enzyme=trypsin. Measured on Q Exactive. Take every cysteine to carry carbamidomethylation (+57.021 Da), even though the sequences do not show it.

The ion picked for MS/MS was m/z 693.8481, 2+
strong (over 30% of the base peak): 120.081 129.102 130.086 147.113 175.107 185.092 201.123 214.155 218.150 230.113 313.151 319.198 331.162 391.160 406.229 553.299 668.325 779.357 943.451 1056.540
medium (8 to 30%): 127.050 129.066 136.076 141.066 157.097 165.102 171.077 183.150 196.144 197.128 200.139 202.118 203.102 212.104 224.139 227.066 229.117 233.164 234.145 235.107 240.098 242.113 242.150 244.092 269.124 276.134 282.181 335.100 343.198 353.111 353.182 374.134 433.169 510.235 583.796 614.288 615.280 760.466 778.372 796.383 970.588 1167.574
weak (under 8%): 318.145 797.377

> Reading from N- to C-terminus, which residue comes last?
That is lysine (K).

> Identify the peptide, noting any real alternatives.
  TTQIFQDFSTAK	0.99

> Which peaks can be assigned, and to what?
120.081 -> immonium F; 129.102 -> y1-H2O; 130.086 -> y1-NH3; 147.113 -> y1; 175.107 -> a2; 185.092 -> b2-H2O; 200.139 -> y2-H2O; 201.123 -> y2-NH3; 202.118 -> int(TQ-CO); 203.102 -> b2; 212.104 -> int(TQ-H2O); 214.155 -> int(QI-CO); 218.150 -> y2; 230.113 -> int(TQ); 235.107 -> int(FS); 242.150 -> int(QI); 244.092 -> int(QD); 276.134 -> int(FQ); 313.151 -> b3-H2O; 319.198 -> y3; 331.162 -> b3; 343.198 -> int(TQI); 391.160 -> int(FQD); 406.229 -> y4; 553.299 -> y5; 583.796 -> y10-H2O 2+; 668.325 -> y6; 778.372 -> y7-H2O; 779.357 -> y7-NH3; 796.383 -> y7; 943.451 -> y8; 1056.540 -> y9; 1167.574 -> y10-NH3